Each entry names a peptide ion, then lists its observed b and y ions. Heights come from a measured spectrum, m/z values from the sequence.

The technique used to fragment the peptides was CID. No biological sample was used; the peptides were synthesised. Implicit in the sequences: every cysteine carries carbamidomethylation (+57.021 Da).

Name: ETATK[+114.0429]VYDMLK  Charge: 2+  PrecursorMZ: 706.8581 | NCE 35
231.098(1) (b(2))
260.197(7) (y(2))
384.702(9) (y(6)(2+))
391.237(30) (y(3))
403.182(2) (b(4))
506.264(55) (y(4))
556.294(40) (y(8)(2+))
577.263(1) (b(9)(2+))
591.813(52) (y(9)(2+))
633.805(3) (b(10)(2+))
642.337(13) (y(10)(2+))
645.320(8) (b(5))
669.328(100) (y(5))
744.389(10) (b(6))
768.396(77) (y(6))
907.452(8) (b(7))
1010.534(27) (y(7))
1022.479(10) (b(8))
1111.582(14) (y(8))
1153.519(4) (b(9))
1182.619(9) (y(9))
1266.604(12) (b(10))

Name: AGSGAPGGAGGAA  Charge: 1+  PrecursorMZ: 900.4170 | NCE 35
441.209(1) (b(6))
498.231(1) (b(7))
555.252(2) (b(8))
557.268(100) (y(8))
626.289(3) (b(9))
628.305(4) (y(9))
683.311(4) (b(10))
685.326(8) (y(10))
740.332(7) (b(11))
772.358(4) (y(11))
811.369(31) (b(12))
829.380(2) (y(12))

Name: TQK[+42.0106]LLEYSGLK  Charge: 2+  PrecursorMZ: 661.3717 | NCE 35
230.114(14) (b(2))
260.197(2) (y(2))
284.160(4) (y(5)(2+))
313.697(2) (b(5)(2+))
317.218(7) (y(3))
400.219(34) (b(3))
404.250(13) (y(4))
405.224(3) (y(7)(2+))
459.750(5) (b(7)(2+))
503.266(1) (b(8)(2+))
513.303(23) (b(4))
531.777(2) (b(9)(2+))
546.819(20) (y(9)(2+))
567.314(29) (y(5))
588.319(2) (b(10)(2+))
610.848(12) (y(10)(2+))
626.387(19) (b(5))
696.356(43) (y(6))
755.430(11) (b(6))
809.440(63) (y(7))
918.493(7) (b(7))
922.524(68) (y(8))
1005.525(5) (b(8))
1062.547(2) (b(9))
1092.630(100) (y(9))
1175.631(12) (b(10))

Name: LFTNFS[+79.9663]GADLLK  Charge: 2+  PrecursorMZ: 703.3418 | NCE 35
260.197(8) (y(2))
261.160(9) (b(2))
362.207(7) (b(3))
373.281(12) (y(3))
392.186(2) (y(7)(2+))
465.720(4) (y(8)(2+))
476.250(11) (b(4))
488.308(16) (y(4))
522.742(6) (y(9)(2+))
559.345(43) (y(5))
573.266(30) (y(10)(2+))
616.366(20) (y(6))
623.319(30) (b(5))
646.800(100) (y(11)(2+))
783.365(16) (y(7))
790.317(4) (b(6))
847.339(4) (b(7))
918.376(7) (b(8))
930.433(11) (y(8))
1033.403(6) (b(9))
1044.476(9) (y(9))
1145.524(34) (y(10))
1146.487(20) (b(10))
1259.571(9) (b(11))

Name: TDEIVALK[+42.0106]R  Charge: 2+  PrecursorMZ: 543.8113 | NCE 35
175.119(8) (y(1))
217.082(12) (b(2))
314.711(2) (y(5)(2+))
345.224(30) (y(2))
346.124(29) (b(3))
435.774(8) (y(7)(2+))
456.755(3) (b(8)(2+))
458.309(39) (y(3))
459.209(59) (b(4))
493.287(4) (y(8)(2+))
529.346(94) (y(4))
558.277(34) (b(5))
628.414(100) (y(5))
629.314(41) (b(6))
741.498(23) (y(6))
742.398(26) (b(7))
870.541(18) (y(7))
912.504(18) (b(8))

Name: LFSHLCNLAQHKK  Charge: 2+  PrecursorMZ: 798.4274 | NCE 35
275.208(5) (y(2))
348.192(1) (b(3))
412.267(11) (y(3))
485.251(7) (b(4))
528.768(2) (b(9)(2+))
540.325(7) (y(4))
556.306(4) (y(9)(2+))
598.335(21) (b(5))
611.362(14) (y(5))
624.835(24) (y(10)(2+))
661.327(7) (b(11)(2+))
668.351(50) (y(11)(2+))
724.446(11) (y(6))
725.375(100) (b(12)(2+))
741.885(8) (y(12)(2+))
758.365(13) (b(6))
838.489(12) (y(7))
872.408(6) (b(7))
985.492(14) (b(8))
998.520(40) (y(8))
1056.530(17) (b(9))
1111.604(28) (y(9))
1184.588(22) (b(10))
1248.663(3) (y(10))
1321.647(14) (b(11))
1335.695(5) (y(11))

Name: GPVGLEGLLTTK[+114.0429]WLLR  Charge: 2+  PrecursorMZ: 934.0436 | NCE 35
288.203(9) (y(2))
311.171(2) (b(4))
401.287(11) (y(3))
424.255(9) (b(5))
553.298(14) (b(6))
587.366(45) (y(4))
610.320(5) (b(7))
629.388(1) (y(9)(2+))
640.864(2) (b(12)(2+))
657.898(1) (y(10)(2+))
722.420(2) (y(11)(2+))
723.404(18) (b(8))
778.962(3) (y(12)(2+))
790.446(3) (b(14)(2+))
807.472(24) (y(13)(2+))
829.504(33) (y(5))
836.488(24) (b(9))
857.007(5) (y(14)(2+))
905.533(3) (y(15)(2+))
1031.600(100) (y(7))
1038.583(4) (b(11))
1144.684(75) (y(8))
1257.768(17) (y(9))
1280.721(18) (b(12))
1314.789(66) (y(10))
1443.832(32) (y(11))
1466.800(8) (b(13))
1556.916(3) (y(12))
1579.884(10) (b(14))
1613.937(4) (y(13))
1692.968(11) (b(15))
1713.006(2) (y(14))